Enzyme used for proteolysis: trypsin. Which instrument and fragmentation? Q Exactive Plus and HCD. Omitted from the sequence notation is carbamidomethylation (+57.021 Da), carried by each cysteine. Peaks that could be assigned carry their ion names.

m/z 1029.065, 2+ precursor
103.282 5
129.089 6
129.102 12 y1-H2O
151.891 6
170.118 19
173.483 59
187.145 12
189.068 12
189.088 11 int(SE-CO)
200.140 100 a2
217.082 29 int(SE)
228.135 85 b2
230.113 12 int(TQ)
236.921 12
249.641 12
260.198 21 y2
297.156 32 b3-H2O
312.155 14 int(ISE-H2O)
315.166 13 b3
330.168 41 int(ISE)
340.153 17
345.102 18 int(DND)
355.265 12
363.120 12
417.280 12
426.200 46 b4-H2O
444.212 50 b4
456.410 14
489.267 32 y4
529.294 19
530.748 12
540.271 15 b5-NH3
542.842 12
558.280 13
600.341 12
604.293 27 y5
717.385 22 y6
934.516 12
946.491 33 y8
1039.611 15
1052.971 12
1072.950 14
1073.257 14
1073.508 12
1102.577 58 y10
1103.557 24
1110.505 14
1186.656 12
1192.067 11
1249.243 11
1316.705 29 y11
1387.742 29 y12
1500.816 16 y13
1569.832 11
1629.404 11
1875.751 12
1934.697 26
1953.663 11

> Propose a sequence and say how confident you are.
1. NISEIIAK(hib)GVTQIDNDLK, probability 90%

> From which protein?
V-type proton ATPase subunit C 1 (Atp6v1c1, Q9Z1G3), residues 120 to 137.

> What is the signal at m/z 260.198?
The ion y2 accounts for m/z 260.198: the last 2 residues (LK), charge 1+.

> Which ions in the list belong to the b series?
b2, b3 and b4.